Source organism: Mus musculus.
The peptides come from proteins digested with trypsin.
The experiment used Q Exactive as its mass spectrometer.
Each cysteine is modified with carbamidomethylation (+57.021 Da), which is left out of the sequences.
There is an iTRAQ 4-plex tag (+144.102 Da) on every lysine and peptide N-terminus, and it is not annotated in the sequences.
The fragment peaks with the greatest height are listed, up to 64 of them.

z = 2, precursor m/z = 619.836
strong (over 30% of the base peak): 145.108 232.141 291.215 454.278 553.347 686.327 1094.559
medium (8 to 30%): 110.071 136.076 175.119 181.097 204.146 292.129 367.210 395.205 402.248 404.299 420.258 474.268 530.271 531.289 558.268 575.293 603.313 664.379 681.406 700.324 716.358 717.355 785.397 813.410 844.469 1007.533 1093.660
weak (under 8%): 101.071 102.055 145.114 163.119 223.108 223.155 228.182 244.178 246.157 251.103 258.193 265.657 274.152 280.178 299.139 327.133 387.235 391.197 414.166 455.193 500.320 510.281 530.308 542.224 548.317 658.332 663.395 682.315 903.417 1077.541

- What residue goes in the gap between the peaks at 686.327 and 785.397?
  The spacing comes out at 99.070. That corresponds to valine (V), residue mass 99.068.

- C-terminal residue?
  Residue: lysine (K).

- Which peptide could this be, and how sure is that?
  SYYQVYK
Certainty: 0.99
Other possibilities: n/a

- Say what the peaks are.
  {"291.215": "y1", "454.278": "y2", "553.347": "y3", "681.406": "y4", "844.469": "y5", "1007.533": "y6", "232.141": "b1", "395.205": "b2", "558.268": "b3", "686.327": "b4", "785.397": "b5", "663.395": "y4-H2O", "664.379": "y4-NH3", "204.146": "a1", "367.210": "a2", "530.271": "a3", "658.332": "a4", "292.129": "internal YQ", "299.139": "internal YY-CO", "327.133": "internal YY", "391.197": "internal YQV", "455.193": "internal YYQ", "101.071": "Imm-Q", "136.076": "Imm-Y", "145.108": "intact tag"}

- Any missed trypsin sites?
  No, none.